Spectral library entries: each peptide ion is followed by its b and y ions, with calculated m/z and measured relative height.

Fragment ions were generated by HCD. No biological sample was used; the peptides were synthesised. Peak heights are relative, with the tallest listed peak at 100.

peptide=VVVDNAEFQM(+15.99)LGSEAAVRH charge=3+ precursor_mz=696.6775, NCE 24
156.08 [6] "y1"
199.14 [55] "b2"
298.21 [7] "b3"
312.18 [8] "y2"
411.25 [4] "y3"
413.24 [4] "b4"
413.71 [2] "y8++"
482.28 [5] "y4"
543.77 [4] "y10++"
553.32 [5] "y5"
598.32 [4] "b6"
607.80 [5] "y11++"
681.34 [16] "y12++"
682.36 [27] "y6"
745.86 [15] "y13++"
769.40 [7] "y7"
781.38 [12] "y14++"
826.42 [16] "y8"
838.40 [20] "y15++"
895.91 [44] "y16++"
939.50 [5] "y9"
945.44 [100] "y17++"
994.98 [6] "y18++"
1086.54 [2] "y10"

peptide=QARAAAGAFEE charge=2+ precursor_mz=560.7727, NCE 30
148.06 [26] "y1"
313.67 [5] "b7++"
349.19 [19] "b8++"
422.72 [9] "b9++"
424.17 [7] "y3"
487.25 [5] "b10++"
498.28 [9] "b5"
569.32 [10] "b6"
626.34 [13] "b7"
697.37 [100] "b8"
844.44 [71] "b9"
921.44 [2] "y9"
973.48 [25] "b10"

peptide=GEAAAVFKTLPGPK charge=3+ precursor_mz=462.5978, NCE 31
147.11 [6] "y1"
187.07 [43] "b2"
199.62 [1] "y4++"
244.17 [10] "y2"
258.11 [5] "b3"
301.19 [5] "y3"
370.74 [6] "y7++"
398.24 [42] "y4"
444.27 [18] "y8++"
493.81 [20] "y9++"
511.32 [7] "y5"
529.32 [37] "y10++"
564.84 [35] "y11++"
600.36 [100] "y12++"
612.37 [27] "y6"
664.88 [1] "y13++"
740.47 [25] "y7"
887.53 [47] "y8"
986.60 [9] "y9"
1057.64 [5] "y10"

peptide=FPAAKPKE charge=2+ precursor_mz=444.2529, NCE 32
148.06 [5] "y1"
245.13 [6] "b2"
276.16 [3] "y2"
316.17 [2] "b3"
322.19 [2] "y6++"
370.72 [100] "y7++"
373.21 [37] "y3"
387.20 [2] "b4"
501.30 [6] "y4"
572.34 [16] "y5"
643.38 [43] "y6"
740.43 [15] "y7"

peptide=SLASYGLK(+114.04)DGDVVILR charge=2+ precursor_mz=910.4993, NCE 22
175.12 [20] "y1"
201.12 [7] "b2"
272.16 [10] "b3"
288.20 [23] "y2"
359.19 [14] "b4"
401.29 [31] "y3"
500.36 [21] "y4"
522.26 [8] "b5"
579.28 [9] "b6"
599.42 [23] "y5"
621.36 [6] "y10++"
649.88 [21] "y11++"
692.36 [14] "b7"
714.45 [6] "y6"
731.41 [53] "y12++"
771.47 [34] "y7"
774.92 [100] "y13++"
810.44 [86] "y14++"
886.50 [78] "y8"
934.50 [46] "b8"
1049.53 [21] "b9"
1128.64 [70] "y9"
1221.57 [16] "b11"
1241.72 [24] "y10"
1298.74 [91] "y11"
1320.64 [13] "b12"
1419.71 [24] "b13"
1461.81 [18] "y12"
1532.80 [11] "b14"
1548.84 [8] "y13"
1645.88 [13] "b15"

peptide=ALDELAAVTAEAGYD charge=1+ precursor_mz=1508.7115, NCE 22
613.32 [14] "b6"
684.36 [62] "b7"
726.29 [23] "y7"
783.42 [100] "b8"
825.36 [26] "y8"
884.47 [38] "b9"
896.40 [10] "y9"
955.51 [19] "b10"
1084.55 [74] "b11"
1155.59 [67] "b12"
1212.61 [46] "b13"
1375.67 [38] "b14"

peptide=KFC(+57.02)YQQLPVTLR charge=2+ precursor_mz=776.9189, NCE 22
175.12 [20] "y1"
276.17 [24] "b2"
389.25 [17] "y3"
436.20 [14] "b3"
585.37 [100] "y5"
599.26 [21] "b4"
639.34 [18] "y10++"
698.46 [35] "y6"
712.87 [62] "y11++"
727.32 [14] "b5"
826.51 [36] "y7"
855.38 [15] "b6"
954.57 [24] "y8"
968.47 [58] "b7"
1065.52 [8] "b8"
1117.64 [36] "y9"
1164.59 [11] "b9"
1277.67 [56] "y10"
1378.72 [12] "b11"
1424.74 [36] "y11"

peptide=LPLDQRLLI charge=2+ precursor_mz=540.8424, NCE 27
132.10 [2] "y1"
211.14 [12] "b2"
245.19 [3] "y2"
324.23 [2] "b3"
362.21 [4] "b6++"
418.75 [17] "b7++"
435.77 [1] "y7++"
439.26 [3] "b4"
475.30 [15] "b8++"
484.30 [100] "y8++"
514.37 [2] "y4"
642.43 [11] "y5"
723.41 [2] "b6"
757.46 [21] "y6"
836.50 [5] "b7"
870.54 [27] "y7"
949.58 [2] "b8"
967.59 [15] "y8"

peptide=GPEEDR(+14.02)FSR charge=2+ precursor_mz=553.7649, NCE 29
155.08 [7] "b2"
175.12 [19] "y1"
284.12 [3] "b3"
290.17 [100] "y4++"
347.69 [26] "y5++"
409.22 [9] "y3"
412.21 [23] "y6++"
476.73 [3] "y7++"
525.25 [10] "y8++"
528.19 [10] "b5"
579.34 [9] "y4"
698.31 [2] "b6"
932.41 [13] "b8"